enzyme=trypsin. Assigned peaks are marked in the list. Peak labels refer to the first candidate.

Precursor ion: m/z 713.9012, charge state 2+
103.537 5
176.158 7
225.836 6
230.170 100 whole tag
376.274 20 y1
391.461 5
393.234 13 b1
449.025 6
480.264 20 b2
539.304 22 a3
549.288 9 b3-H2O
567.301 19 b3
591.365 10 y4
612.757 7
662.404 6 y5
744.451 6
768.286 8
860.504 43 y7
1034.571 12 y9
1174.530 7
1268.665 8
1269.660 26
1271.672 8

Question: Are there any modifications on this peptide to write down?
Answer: Yes, record a TMT 6/10/11-plex tag on the N-terminus and a TMT 6/10/11-plex tag on K10.

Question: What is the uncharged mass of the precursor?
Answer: It comes to 1425.788 Da, via (m/z − 1.00728) × 2.

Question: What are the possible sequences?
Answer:
  [TMT6plex]-YSSPTAGSAK[TMT6plex] (confident)

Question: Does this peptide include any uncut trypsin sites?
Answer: No, none.

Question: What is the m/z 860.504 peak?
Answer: The ion y7 accounts for m/z 860.504: the last 7 residues (PTAGSAK), charge 1+.